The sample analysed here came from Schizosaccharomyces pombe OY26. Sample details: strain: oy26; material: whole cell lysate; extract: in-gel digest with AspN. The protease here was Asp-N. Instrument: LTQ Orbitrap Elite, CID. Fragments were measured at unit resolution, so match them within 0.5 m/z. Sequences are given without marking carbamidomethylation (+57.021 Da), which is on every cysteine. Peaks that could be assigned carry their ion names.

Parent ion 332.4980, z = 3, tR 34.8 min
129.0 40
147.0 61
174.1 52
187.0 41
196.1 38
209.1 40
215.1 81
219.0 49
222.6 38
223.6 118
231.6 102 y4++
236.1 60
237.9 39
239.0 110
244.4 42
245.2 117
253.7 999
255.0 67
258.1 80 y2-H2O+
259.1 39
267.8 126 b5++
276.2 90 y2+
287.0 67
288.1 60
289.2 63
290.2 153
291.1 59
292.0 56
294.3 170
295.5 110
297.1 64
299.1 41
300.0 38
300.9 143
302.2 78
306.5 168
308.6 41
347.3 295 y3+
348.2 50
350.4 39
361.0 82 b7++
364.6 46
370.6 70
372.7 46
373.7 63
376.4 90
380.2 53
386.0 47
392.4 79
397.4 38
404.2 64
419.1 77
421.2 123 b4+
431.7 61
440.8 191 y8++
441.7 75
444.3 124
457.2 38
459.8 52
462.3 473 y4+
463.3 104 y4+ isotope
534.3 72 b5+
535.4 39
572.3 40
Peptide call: DPHALDAEK - almost certain
Calculated monoisotopic mass: 994.4720 Da
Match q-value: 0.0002
Source protein: Heat shock protein 90 homolog (swo1, P41887)
Protein positions: 53-61
Species: Schizosaccharomyces pombe
Neutral mass: 994.472 Da
Stretches of unproven order: P2-A4, E8-K9